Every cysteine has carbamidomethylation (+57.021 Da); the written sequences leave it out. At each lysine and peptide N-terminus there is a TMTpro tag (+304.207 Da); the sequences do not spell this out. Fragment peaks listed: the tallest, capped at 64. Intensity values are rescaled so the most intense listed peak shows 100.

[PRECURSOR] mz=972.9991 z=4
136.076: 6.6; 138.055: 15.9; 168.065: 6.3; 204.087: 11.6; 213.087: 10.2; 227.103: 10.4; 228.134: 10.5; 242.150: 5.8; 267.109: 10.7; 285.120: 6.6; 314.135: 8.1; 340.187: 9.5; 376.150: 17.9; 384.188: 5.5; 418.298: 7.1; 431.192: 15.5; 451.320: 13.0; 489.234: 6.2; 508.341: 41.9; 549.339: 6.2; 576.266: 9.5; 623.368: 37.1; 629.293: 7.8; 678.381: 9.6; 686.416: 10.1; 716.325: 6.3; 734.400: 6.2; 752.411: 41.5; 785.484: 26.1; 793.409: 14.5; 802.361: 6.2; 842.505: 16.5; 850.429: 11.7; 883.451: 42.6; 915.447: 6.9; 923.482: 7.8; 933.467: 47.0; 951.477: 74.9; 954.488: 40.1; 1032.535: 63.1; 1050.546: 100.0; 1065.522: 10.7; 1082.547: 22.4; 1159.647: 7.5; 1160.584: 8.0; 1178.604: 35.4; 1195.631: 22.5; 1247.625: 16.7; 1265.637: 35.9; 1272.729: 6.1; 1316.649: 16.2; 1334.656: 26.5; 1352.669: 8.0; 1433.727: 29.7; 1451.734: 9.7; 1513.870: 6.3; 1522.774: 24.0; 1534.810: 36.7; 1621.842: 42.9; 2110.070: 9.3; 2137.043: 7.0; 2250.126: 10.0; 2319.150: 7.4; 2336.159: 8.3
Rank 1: LMEDGTVQSSVAVGTPDYISPEILQAMEDGK
Assignment confidence: very strong, 99%
Modifications: only the fixed ones
Formula: C156[13C]14H276N36[15N]4O58S2
Monoisotopic mass: 3887.9670 Da
Share of listed intensity explained: 83%
Protein's organism: Rattus norvegicus
Observed mass: 3887.967 Da
Stretches of unproven order: G14-T15, P16-S20, P21-I23
What each peak is:
y1	451.320
y2	508.341
y3	623.368
y4	752.411
y5	883.451
y6	954.488
y7	1082.547
y8	1195.631
y11	1534.810
y16	2110.070
b1	418.298
b2	549.339
b3	678.381
b4	793.409
b5	850.429
b6	951.477
b7	1050.546
b8	1178.604
b9	1265.637
b10	1352.669
b11	1451.734
b12	1522.774
b13	1621.842
y4-H2O	734.400
y7-NH3	1065.522
b6-H2O	933.467
b7-H2O	1032.535
b8-H2O	1160.584
b9-H2O	1247.625
b10-H2O	1334.656
b11-H2O	1433.727
b18-H2O	2137.043
b19-H2O	2250.126
a6	923.482
int PD	213.087
int PE	227.103
int VQ	228.134
int LQ	242.150
int TPD	314.135
int PEI	340.187
int PDY	376.150
int PDYI	489.234
int PDYIS	576.266
imm(Y)	136.076

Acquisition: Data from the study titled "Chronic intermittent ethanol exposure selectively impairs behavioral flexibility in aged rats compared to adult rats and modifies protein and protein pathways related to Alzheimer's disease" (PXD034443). The sample is from Rattus norvegicus. Experimental condition: material: hippocampus; time: young adult (8 weeks old at start); tmt mix: ethanol gavage and water gavage rats; fraction: 19. The digestion used trypsin. MS instrument: Q Exactive HF.